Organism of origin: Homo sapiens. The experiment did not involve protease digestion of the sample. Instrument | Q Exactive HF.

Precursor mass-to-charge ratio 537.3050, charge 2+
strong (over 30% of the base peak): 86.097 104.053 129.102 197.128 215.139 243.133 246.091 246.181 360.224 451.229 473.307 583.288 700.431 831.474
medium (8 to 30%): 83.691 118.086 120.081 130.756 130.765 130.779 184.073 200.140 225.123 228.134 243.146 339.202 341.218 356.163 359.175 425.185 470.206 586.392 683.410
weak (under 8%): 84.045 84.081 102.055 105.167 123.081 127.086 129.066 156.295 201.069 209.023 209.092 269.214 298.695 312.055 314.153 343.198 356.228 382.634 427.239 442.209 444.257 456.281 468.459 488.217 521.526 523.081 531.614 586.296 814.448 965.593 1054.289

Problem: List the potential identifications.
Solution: ELMNILNKV
Estimated probability: 99%

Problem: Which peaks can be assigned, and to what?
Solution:
- E-H2O immonium, 84.045
- K-NH3 immonium, 84.081
- L/I immonium, 86.097
- a1+, 102.055
- M immonium, 104.053
- y1+, 118.086
- internal NI-CO, 200.140
- a2+, 215.139
- b2-H2O+, 225.123
- internal NI, 228.134
- b2+, 243.133
- internal NK, 243.146
- internal MN, 246.091
- y2+, 246.181
- internal NIL, 341.218
- y3-NH3+, 343.198
- b3-H2O+, 356.163
- internal LNK, 356.228
- internal LMN, 359.175
- y3+, 360.224
- y4-NH3+, 456.281
- b4-H2O+, 470.206
- y4+, 473.307
- b4+, 488.217
- b5-H2O+, 583.288
- y5+, 586.392
- y6-NH3+, 683.410
- y6+, 700.431
- y7-NH3+, 814.448
- y7+, 831.474

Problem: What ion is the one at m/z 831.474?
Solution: What appears at m/z 831.474 is y7+, namely the last 7 residues (MNILNKV), charge 1+.

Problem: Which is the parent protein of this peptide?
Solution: Calpain small subunit 1 (CAPNS1, P04632), residues 119 to 127.